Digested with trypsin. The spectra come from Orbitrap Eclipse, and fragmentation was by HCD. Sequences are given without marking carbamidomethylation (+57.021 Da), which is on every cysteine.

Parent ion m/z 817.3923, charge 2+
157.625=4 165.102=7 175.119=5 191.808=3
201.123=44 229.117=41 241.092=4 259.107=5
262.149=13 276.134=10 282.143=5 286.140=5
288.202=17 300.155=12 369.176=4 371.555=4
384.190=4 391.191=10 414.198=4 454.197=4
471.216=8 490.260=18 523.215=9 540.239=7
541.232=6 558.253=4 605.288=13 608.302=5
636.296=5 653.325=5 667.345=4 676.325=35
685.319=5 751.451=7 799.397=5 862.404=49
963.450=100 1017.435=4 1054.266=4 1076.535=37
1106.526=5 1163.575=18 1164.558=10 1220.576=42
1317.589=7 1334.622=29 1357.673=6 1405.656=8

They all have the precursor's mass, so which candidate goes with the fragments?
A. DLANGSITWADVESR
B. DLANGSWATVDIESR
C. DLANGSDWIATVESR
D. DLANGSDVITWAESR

A, which is DLANGSITWADVESR. How many b and y ions match? 18 for A, 13 for B, 14 for C and 13 for D.

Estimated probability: 99%
Ion assignments: 175.119 (y1); 201.123 (a2); 229.117 (b2); 262.149 (y2); 282.143 (b3-18); 286.140 (int. ADV); 300.155 (b3); 391.191 (y3); 414.198 (b4); 454.197 (b5-17); 471.216 (b5); 490.260 (y4); 540.239 (b6-18); 541.232 (b6-17); 558.253 (b6); 605.288 (y5); 653.325 (b7-18); 676.325 (y6); 862.404 (y7); 963.450 (y8); 1076.535 (y9); 1163.575 (y10); 1220.576 (y11); 1317.589 (y12-17); 1334.622 (y12); 1405.656 (y13)